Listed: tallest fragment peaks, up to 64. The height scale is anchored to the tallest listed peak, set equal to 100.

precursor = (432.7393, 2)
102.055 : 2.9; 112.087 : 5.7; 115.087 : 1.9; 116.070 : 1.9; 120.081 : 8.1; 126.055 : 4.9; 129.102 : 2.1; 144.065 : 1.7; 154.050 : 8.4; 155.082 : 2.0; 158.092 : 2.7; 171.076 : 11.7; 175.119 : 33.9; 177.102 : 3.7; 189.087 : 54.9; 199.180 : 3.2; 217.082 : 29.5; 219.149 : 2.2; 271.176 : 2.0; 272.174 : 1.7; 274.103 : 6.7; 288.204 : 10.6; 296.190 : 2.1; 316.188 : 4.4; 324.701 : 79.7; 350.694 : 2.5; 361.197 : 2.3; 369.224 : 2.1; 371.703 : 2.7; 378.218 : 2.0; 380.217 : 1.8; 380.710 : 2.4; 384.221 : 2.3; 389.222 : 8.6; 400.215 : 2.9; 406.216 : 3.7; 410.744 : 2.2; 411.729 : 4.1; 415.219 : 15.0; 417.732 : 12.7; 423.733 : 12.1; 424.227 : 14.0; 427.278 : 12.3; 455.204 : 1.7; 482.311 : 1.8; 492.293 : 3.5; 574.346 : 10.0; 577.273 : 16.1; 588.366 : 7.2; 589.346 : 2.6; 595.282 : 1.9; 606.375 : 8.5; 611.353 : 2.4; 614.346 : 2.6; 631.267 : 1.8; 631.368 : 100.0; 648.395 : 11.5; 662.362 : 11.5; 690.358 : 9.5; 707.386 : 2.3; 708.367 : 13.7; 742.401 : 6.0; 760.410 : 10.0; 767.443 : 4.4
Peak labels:
175.119  y_1
288.204  y_2
296.190  y_4^2
648.395  y_5
324.701  y_5^2
389.222  y_6^2
217.082  b_2
274.103  b_3
577.273  b_5
690.358  b_6
158.092  y_1-NH3
271.176  y_2-NH3
427.278  y_3-NH3
574.346  y_4-NH3
631.368  y_5-NH3
316.188  y_5-NH3^2
760.410  y_6-NH3
380.217  y_6-H2O^2
380.710  y_6-NH3^2
189.087  a_2
662.362  a_6
423.733  prec-H2O^2
424.227  prec-NH3^2
361.197  GFR internal
102.055  imm E
112.087  imm R-NH3
120.081  imm F
Putative peptide: SEGFRLR - good
Formula: C37H61N13O11; Theoretical neutral mass: 863.4613 Da; Matched intensity: 75%; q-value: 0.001; Species: Akkermansia muciniphila; Neutral mass: 863.464 Da; Stretches of unproven order: F4-R5

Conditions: Sample: Akkermansia muciniphila ATCC BAA-835. Sample details: strain: MucT (ATCC BAA-835); material: cells; medium: basal medium; treatment: vehicle control; time: 21 h. Peptides were produced with trypsin as the protease. Instrument and fragmentation method: Orbitrap Exploris 480, HCD.